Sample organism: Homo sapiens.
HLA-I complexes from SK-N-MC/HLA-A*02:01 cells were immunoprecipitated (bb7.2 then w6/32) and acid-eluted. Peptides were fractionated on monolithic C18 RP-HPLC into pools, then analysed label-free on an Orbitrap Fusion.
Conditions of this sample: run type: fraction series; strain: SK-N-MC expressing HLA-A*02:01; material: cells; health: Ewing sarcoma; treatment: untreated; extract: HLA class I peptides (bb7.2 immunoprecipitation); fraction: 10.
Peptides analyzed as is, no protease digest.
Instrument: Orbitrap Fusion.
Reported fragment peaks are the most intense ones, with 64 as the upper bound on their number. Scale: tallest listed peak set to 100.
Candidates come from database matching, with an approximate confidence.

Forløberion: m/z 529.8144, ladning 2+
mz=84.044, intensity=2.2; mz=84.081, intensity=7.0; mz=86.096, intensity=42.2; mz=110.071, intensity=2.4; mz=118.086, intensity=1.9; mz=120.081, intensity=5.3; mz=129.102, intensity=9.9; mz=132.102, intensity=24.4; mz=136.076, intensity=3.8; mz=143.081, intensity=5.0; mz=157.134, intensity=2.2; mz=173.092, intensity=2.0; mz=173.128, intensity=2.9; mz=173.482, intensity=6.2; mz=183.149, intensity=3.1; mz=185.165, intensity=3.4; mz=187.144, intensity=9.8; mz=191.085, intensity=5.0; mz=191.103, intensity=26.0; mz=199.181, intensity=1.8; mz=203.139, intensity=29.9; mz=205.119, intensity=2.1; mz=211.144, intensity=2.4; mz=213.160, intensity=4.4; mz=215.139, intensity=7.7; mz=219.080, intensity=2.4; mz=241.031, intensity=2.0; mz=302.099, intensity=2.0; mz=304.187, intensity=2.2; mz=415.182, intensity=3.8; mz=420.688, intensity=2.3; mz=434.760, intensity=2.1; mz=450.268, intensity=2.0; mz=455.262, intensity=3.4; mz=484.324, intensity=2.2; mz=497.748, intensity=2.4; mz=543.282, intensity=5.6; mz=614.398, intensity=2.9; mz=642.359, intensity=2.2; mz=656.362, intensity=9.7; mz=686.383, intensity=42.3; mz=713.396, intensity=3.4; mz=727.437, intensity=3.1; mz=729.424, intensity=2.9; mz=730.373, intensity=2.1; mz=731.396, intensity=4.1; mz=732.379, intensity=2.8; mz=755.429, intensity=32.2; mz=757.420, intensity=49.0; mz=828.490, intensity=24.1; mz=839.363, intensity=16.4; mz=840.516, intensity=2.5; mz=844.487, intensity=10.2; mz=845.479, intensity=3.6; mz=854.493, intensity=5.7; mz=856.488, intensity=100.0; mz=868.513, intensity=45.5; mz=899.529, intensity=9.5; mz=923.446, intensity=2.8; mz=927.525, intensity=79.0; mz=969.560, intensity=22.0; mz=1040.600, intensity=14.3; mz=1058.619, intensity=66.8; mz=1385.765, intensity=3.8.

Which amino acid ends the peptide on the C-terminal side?
The residue is leucine or isoleucine (L/I).

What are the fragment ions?
y1	132.102
y2	203.139
y8	844.487
b2	215.139
b4	484.324
b6	686.383
b7	757.420
b8	856.488
b9	927.525
y7-H2O	713.396
b9-H2O 2+	455.262
a2	187.144
a7	729.424
a8	828.490
a9	899.529
precursor	1058.619
L/I immonium	86.096

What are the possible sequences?
TLIRSDAVAL, 99%

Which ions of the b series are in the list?
b2, b4, b6, b7, b8 and b9.

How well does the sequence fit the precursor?
The calculated m/z comes out at 529.8139, for an error of +1.0 ppm.

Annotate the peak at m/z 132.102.
The ion at m/z 132.102 is y1, corresponding to the last residue (L), charge 1+.